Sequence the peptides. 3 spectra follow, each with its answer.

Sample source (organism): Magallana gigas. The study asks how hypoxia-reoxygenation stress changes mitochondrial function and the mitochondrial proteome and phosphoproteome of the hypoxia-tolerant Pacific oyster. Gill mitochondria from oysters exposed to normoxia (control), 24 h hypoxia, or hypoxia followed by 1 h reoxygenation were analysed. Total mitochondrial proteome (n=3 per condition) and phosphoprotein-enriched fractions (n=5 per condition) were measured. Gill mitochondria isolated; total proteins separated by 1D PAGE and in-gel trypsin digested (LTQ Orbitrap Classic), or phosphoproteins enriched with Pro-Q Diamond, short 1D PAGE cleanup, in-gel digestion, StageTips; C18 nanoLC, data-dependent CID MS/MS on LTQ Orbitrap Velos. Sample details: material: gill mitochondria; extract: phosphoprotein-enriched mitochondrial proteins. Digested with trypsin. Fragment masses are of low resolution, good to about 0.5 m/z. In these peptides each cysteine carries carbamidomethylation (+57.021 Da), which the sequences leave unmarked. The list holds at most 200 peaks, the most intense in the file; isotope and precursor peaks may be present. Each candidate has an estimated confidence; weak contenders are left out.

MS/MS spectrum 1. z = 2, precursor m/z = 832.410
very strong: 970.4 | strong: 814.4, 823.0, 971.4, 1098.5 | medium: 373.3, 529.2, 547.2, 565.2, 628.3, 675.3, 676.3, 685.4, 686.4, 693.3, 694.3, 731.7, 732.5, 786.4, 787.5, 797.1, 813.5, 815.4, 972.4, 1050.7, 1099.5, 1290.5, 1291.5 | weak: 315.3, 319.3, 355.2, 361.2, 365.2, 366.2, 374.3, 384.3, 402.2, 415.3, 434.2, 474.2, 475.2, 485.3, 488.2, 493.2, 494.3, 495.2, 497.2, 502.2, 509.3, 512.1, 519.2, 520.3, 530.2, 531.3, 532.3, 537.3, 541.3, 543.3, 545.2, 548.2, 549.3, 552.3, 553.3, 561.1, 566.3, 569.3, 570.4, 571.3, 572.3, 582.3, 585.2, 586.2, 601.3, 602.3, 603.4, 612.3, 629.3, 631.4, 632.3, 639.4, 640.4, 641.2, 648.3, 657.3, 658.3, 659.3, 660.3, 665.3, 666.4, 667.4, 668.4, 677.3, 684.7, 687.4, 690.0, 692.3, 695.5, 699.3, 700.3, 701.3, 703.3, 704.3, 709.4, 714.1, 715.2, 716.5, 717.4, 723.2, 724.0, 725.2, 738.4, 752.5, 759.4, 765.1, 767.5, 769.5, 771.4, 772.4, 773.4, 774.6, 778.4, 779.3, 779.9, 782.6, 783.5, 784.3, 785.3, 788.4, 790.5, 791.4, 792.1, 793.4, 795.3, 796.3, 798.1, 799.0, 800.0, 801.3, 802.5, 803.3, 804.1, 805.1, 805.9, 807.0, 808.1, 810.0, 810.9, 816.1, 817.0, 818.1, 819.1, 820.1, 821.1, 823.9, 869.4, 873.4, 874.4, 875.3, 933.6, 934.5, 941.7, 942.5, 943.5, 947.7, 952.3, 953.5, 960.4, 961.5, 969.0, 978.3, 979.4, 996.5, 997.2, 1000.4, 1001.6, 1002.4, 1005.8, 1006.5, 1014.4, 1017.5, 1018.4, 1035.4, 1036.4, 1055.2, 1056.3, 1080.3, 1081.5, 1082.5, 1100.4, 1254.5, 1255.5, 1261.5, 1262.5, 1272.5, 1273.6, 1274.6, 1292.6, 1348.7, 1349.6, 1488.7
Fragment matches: 373.3: y3+, 628.3: y6+, 685.4: y7+, 786.4: y8+, 873.4: y9+, 970.4: y10+, 1098.5: y11+, 1261.5: y12+, 1348.7: y13+, 731.7: y14++, 565.2: b5+, 693.3: b6+, 978.3: b9+, 1035.4: b10+, 1290.5: b13+, 355.2: y3-H2O+, 1081.5: y11-NH3+, 384.3: b4-H2O+, 547.2: b5-H2O+, 675.3: b6-H2O+, 772.4: b7-H2O+, 960.4: b9-H2O+, 1017.5: b10-H2O+, 1273.6: b13-NH3+, 537.3: a5+, 823.0: precursor-H2O++, 566.3: b5+ iso1, 629.3: y6+ iso1, 686.4: y7+ iso1, 694.3: b6+ iso1, 874.4: y9+ iso1, 971.4: y10+ iso1, 979.4: b9+ iso1, 1018.4: b10-H2O+ iso1, 1036.4: b10+ iso1, 1082.5: y11-NH3+ iso1, 1099.5: y11+ iso1, 1262.5: y12+ iso1, 1274.6: b13-NH3+ iso1, 1291.5: b13+ iso1, 1349.6: y13+ iso1
Putative peptide: SINSYQPSTGPGTPTR isolated at M+1
Reliability: 90%
Bonds covered: 10 of 15
Neutral mass: 1662.805 Da (M+1 peak)

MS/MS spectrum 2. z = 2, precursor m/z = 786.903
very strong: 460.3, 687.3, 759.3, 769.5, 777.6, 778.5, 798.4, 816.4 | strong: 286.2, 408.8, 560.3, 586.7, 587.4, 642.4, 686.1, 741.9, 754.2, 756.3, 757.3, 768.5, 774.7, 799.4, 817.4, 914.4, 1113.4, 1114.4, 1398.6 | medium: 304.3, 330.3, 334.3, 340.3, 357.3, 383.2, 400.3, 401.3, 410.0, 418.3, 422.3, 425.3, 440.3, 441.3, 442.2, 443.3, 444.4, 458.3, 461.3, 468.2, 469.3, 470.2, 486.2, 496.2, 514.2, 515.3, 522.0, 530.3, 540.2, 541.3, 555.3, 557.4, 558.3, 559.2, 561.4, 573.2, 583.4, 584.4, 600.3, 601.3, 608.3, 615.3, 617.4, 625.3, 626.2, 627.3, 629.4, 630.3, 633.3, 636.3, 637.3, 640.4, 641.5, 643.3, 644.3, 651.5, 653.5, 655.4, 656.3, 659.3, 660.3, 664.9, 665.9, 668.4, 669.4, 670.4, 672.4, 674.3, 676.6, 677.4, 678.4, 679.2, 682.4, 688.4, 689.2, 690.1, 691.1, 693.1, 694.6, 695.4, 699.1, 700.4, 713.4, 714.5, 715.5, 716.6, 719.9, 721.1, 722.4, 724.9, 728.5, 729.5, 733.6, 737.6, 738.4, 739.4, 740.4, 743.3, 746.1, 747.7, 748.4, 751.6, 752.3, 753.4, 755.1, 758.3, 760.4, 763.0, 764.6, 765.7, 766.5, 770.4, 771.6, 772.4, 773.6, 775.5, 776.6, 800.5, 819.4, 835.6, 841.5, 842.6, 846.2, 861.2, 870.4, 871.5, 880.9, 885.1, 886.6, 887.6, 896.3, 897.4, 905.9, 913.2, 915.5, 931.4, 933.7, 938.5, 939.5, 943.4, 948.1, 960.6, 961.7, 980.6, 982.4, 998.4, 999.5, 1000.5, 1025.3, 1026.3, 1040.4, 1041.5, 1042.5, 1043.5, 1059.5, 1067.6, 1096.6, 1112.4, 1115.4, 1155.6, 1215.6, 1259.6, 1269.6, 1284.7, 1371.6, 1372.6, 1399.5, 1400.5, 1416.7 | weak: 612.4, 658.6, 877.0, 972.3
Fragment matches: 460.3: y3+, 816.4: y6+, 408.8: y6++, 931.4: y7+, 1059.5: y8+, 586.7: y9++, 651.5: y10++, 751.6: y12++, 401.3: b4+, 514.2: b5+, 642.4: b6+, 757.3: b7+, 870.4: b8+, 1113.4: b10+, 1269.6: b11+, 1398.6: b12+, 286.2: y2-H2O+, 442.2: y3-H2O+, 558.3: y4-NH3+, 1042.5: y8-NH3+, 1155.6: y9-NH3+, 1371.6: y11-NH3+, 383.2: b4-H2O+, 496.2: b5-H2O+, 625.3: b6-NH3+, 739.4: b7-H2O+, 980.6: b9-H2O+, 1096.6: b10-NH3+, 777.6: precursor-H2O++, 461.3: y3+ iso1, 643.3: b6+ iso1, 740.4: b7-H2O+ iso1, 758.3: b7+ iso1, 817.4: y6+ iso1, 1043.5: y8-NH3+ iso1, 1372.6: y11-NH3+ iso1, 1399.5: b12+ iso1
Putative peptide: AISELQDLQDRER
Reliability: 99%
Bonds covered: 10 of 12
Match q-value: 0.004
Neutral mass: 1571.791 Da

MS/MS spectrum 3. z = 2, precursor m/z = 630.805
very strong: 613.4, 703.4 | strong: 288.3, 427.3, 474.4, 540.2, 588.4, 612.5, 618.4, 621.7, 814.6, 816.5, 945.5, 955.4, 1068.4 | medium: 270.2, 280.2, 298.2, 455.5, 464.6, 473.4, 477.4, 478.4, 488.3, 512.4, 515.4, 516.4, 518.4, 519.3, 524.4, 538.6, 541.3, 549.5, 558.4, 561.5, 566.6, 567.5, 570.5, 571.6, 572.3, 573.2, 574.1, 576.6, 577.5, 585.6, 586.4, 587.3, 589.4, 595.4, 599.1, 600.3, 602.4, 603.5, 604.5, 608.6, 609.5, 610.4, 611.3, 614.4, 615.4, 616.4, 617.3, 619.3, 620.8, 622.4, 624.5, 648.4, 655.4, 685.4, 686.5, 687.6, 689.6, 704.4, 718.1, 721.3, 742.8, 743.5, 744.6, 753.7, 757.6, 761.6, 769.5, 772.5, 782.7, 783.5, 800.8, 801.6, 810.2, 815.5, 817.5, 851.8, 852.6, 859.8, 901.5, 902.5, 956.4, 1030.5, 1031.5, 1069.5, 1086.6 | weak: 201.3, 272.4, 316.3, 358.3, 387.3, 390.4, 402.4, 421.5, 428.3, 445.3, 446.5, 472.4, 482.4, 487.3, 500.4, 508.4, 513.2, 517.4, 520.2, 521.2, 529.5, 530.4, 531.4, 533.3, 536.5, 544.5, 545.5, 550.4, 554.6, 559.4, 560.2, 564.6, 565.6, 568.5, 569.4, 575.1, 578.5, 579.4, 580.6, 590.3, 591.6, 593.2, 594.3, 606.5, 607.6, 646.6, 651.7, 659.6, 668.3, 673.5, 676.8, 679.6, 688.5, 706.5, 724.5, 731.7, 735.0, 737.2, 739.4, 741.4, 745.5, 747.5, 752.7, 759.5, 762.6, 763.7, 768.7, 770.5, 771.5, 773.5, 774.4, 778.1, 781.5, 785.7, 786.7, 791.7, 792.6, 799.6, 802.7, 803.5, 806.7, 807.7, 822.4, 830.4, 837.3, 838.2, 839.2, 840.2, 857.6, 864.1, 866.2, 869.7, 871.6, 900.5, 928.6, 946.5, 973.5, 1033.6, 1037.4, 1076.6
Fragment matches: 288.3: y2+, 474.4: y3+, 588.4: y4+, 703.4: y5+, 816.5: y6+, 945.5: y7+, 473.4: y7++, 445.3: b3+, 558.4: b4+, 973.5: b7+, 1086.6: b8+, 298.2: b2-H2O+, 427.3: b3-H2O+, 540.2: b4-H2O+, 655.4: b5-H2O+, 955.4: b7-H2O+, 1068.4: b8-H2O+, 621.7: precursor-H2O++, 428.3: b3-H2O+ iso1, 541.3: b4-H2O+ iso1, 589.4: y4+ iso1, 704.4: y5+ iso1, 817.5: y6+ iso1, 946.5: y7+ iso1
Putative peptide: EWELDNWLR
Reliability: 99%
Bonds covered: 7 of 8
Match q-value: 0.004
Neutral mass: 1259.595 Da